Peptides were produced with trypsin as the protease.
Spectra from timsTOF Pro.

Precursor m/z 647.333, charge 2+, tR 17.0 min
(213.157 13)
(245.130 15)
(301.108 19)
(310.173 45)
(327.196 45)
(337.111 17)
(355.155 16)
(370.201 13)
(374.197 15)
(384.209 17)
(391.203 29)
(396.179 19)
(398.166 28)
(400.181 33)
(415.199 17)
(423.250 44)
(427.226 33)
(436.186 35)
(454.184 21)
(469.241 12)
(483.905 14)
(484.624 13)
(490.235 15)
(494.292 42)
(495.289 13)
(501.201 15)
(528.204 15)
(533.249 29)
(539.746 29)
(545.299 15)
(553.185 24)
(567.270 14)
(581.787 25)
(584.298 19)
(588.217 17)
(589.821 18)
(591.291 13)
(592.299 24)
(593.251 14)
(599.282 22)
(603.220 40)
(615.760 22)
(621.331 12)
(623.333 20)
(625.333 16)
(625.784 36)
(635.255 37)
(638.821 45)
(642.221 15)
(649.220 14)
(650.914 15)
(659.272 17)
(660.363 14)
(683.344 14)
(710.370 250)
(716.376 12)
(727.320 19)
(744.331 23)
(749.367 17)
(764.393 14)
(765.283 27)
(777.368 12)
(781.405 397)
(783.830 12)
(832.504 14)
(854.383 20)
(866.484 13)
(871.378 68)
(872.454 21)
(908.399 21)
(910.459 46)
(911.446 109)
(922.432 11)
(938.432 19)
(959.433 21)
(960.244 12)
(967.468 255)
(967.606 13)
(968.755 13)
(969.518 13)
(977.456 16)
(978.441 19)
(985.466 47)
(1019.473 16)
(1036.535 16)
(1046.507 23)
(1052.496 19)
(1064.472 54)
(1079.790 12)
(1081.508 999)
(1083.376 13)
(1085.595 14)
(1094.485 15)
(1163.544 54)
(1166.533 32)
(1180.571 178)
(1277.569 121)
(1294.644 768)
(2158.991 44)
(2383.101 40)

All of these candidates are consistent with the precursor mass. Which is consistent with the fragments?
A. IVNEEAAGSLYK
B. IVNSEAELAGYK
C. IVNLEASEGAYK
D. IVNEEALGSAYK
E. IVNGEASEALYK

Option E, IVNGEASEALYK.

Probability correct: 99%
Peak identities: 213.157 [b2], 310.173 [y2], 327.196 [b3], 391.203 [y7^2], 400.181 [internal-VNGE], 423.250 [y3], 494.292 [y4], 567.270 [b6-17], 581.787 [y11-18^2], 584.298 [b6], 623.333 [y5], 638.821 [precursor-17^2], 710.370 [y6], 781.405 [y7], 854.383 [b9-17], 910.459 [y8], 967.468 [y9], 1064.472 [y10-17], 1081.508 [y10], 1163.544 [y11-17], 1180.571 [y11]